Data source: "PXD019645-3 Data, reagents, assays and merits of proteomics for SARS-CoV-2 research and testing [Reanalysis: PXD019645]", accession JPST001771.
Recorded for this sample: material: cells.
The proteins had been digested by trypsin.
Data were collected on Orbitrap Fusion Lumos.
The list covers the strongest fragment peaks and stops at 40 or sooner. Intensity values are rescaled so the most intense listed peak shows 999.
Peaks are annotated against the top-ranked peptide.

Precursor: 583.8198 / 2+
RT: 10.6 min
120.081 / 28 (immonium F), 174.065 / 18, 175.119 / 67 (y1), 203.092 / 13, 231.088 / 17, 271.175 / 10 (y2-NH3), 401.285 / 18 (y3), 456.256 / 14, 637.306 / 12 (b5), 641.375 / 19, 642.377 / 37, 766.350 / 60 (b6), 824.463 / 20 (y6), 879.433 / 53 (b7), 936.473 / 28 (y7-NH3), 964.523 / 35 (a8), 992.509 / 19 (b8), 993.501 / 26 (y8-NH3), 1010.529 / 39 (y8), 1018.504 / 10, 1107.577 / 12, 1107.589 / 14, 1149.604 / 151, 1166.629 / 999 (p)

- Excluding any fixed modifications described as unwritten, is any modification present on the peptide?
  Modifications to report: none.

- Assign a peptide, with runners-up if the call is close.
  RGEFFELIR
Confidence in the match: 0.99

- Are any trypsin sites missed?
  1, namely after R1.

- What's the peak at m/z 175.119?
  The ion at m/z 175.119 is y1, corresponding to the last residue (R), charge 1+.

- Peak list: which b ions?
  b5, b6, b7 and b8.

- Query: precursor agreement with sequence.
  From the calculated m/z, 583.8195, an error of +0.6 ppm follows.